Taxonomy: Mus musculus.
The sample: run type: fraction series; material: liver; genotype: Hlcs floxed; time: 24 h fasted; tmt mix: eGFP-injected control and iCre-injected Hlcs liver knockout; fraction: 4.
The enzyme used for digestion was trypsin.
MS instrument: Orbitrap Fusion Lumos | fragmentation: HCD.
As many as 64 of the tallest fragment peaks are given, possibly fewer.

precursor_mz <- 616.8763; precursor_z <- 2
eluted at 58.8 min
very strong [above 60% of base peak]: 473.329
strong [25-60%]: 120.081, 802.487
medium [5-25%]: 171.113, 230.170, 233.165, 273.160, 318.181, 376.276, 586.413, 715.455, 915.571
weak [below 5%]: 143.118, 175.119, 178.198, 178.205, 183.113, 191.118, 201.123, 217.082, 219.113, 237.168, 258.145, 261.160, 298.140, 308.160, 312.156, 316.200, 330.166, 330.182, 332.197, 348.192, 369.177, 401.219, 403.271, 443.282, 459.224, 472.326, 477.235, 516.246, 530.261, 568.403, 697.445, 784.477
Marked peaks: 376.276 (y1), 473.329 (y2), 586.413 (y3), 715.455 (y4), 802.487 (y5), 915.571 (y6), 171.113 (b2), 318.181 (b3), 568.403 (y3-H2O), 697.445 (y4-H2O), 784.477 (y5-H2O), 143.118 (a2), 183.113 (internal-IS-H2O), 191.118 (internal-AF-CO), 201.123 (internal-IS), 217.082 (internal-SE), 219.113 (internal-AF), 233.165 (internal-FI-CO), 261.160 (internal-FI), 312.156 (internal-ISE-H2O), 330.166 (internal-ISE), 330.182 (internal-FIS-H2O), 332.197 (internal-AFI), 348.192 (internal-FIS), 477.235 (internal-FISE), 120.081 (imm F), 230.170 (intact tag)
Interpretation: VAFISELPK[+229.1629] (confidence 99%)
Modifications: a TMT 6/10/11-plex tag on K9 | Elemental formula: C56[13C]4H98N11[15N]O15 | Calculated mass: 1231.7379 Da | Mass error: +0.1 ppm | Share of listed intensity explained: 90% | Bond coverage: 7 of 8 | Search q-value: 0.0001 | Protein's organism: Mus musculus | Precursor neutral mass: 1231.738 Da | Order not shown by the fragments: V1-A2